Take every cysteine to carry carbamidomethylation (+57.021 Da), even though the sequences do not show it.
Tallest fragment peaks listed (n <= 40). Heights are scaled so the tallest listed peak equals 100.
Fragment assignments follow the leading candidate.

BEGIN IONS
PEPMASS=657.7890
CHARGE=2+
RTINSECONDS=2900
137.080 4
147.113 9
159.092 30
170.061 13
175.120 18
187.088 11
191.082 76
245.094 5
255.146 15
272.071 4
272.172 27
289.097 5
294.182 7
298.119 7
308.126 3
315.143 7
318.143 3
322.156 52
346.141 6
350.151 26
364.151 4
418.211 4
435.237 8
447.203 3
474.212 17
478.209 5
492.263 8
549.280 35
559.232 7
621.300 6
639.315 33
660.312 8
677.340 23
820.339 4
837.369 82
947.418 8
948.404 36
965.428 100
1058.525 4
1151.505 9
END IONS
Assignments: 175.12: y1 +R; 272.17: y2 +P; 435.24: y3 +Y; 492.26: y4 +G; 549.28: y5 +G; 677.34: y6 +Q; 837.37: y7 +C; 965.43: y8 +Q; 1151.51: y9 +W; 350.15: b2 +YW; 478.21: b3 +Q; 255.15: y2-NH3; 418.21: y3-NH3; 660.31: y6-NH3; 820.34: y7-NH3; 948.40: y8-NH3; 322.16: a2; 289.10: int QC; 315.14: int WQ; 318.14: int GYP; 159.09: imm. W
Leading candidate: YWQCQGGYPR (prob. 0.99)
PTMs: only the fixed ones
Molecular formula: C59H79N17O16S
Matched intensity: 69%
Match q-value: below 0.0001

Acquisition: organism=Bombyx mori. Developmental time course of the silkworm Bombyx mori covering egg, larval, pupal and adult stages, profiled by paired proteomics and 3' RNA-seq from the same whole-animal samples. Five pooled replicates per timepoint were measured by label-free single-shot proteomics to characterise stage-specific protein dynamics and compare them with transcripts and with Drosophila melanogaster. Conditions of this sample: material: whole animal; time: pupa, day 3 post-pupation; stage: pupa. The digestion used trypsin. Fragmentation: HCD; instrument: Orbitrap Exploris 480.